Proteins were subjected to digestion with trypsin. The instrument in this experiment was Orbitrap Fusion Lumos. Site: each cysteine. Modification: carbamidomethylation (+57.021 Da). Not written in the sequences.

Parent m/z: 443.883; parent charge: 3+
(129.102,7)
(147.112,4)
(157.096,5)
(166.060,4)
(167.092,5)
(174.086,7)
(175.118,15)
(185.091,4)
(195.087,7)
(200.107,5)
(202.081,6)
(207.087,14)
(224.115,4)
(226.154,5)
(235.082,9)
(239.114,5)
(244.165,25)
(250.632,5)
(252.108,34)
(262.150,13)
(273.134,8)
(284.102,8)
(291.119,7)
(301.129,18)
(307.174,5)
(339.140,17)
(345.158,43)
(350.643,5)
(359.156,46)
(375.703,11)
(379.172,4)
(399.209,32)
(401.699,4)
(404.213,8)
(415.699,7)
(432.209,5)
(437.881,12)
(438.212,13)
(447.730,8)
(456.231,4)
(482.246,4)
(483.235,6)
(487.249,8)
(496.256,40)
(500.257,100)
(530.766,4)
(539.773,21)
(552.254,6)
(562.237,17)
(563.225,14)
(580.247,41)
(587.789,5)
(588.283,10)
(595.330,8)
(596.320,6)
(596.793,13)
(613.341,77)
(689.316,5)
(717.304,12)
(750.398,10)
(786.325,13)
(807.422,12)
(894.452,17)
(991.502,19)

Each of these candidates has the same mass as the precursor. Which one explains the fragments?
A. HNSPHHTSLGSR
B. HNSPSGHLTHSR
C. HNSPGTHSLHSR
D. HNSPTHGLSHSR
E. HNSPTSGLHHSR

Answer: B (HNSPSGHLTHSR). Count of matched b and y ions: 10 for A, 24 for B, 12 for C, 12 for D and 12 for E.

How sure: high
Explained peaks: y(4) 500.257, y(5) 613.341, b(7)²⁺ 359.156, b(6) 580.247, y(9)²⁺ 496.256, b(2) 252.108, y(3) 399.209, y(10)²⁺ 539.773, y(9) 991.502, b(6)-H2O 562.237, y(8) 894.452, b(3) 339.140, y(1) 175.118, b(6)-NH3 563.225, p-NH3³⁺ 438.212, y(2) 262.150, y(11)²⁺ 596.793, p-H2O³⁺ 437.881, b(7) 717.304, y(7) 807.422, y(6)²⁺ 375.703, y(11)-NH3²⁺ 588.283, y(6) 750.398, b(2)-NH3 235.082, y(5)-H2O 595.330, y(8)²⁺ 447.730, y(9)-H2O²⁺ 487.249, y(7)²⁺ 404.213, internal GH 195.087, internal NS-CO 174.086, b(8)²⁺ 415.699, y(5)-NH3 596.320, internal NS 202.081, a(6) 552.254, y(4)-NH3 483.235, y(4)²⁺ 250.632, internal GH-CO 167.092, internal SP-CO 157.096, y(3)²⁺ 200.107, y(11)-H2O²⁺ 587.789, internal TH 239.114, b(7)-NH3²⁺ 350.643, y(5)²⁺ 307.174, y(4)-H2O 482.246, internal SP 185.091, y(10)-H2O²⁺ 530.766, internal PSGH 379.172, a(2) 224.115